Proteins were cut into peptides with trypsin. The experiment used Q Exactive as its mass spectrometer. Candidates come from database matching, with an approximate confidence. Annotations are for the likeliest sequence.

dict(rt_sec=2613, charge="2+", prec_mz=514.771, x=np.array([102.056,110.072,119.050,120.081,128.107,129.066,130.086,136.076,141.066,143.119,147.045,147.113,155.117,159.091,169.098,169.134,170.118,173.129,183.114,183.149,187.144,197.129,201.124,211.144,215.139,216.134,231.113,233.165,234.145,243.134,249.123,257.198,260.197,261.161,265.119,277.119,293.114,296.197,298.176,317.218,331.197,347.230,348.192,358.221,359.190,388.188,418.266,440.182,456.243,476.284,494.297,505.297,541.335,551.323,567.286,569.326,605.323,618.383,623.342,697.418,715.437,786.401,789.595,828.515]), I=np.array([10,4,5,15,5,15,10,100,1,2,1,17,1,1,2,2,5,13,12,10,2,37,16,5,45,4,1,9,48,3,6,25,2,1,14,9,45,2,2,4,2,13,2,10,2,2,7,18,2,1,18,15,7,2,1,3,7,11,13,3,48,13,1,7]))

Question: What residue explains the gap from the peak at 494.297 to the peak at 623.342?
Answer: Spacing 129.045 -> glutamate (E), residue mass 129.043.

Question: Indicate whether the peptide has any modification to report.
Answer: No, nothing to report.

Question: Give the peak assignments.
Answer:
102.06	a1
120.08	imm. F
130.09	y1-NH3
136.08	imm. Y
147.11	y1
215.14	a2
216.13	y2-H2O
233.17	int(FI-CO)
234.15	y2
243.13	b2
249.12	int(EF-CO)
261.16	int(FI)
265.12	int(YE-CO)
277.12	int(EF)
293.11	int(YE)
347.23	y3
348.19	int(FIS)
388.19	b3-H2O
440.18	int(YEF)
476.28	y4-H2O
494.30	y4
605.32	y5-H2O
623.34	y5
786.40	y6

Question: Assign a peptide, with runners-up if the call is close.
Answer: EIYEFISK
Reliability: almost certain
Probable co-eluting peptide: VTIPLSTGLK/2 at m/z 514.82, with b2 201.12, y2 260.20, y3 317.22, y4 418.27, y5 505.30, y6 618.38, y7 715.44, y8 828.52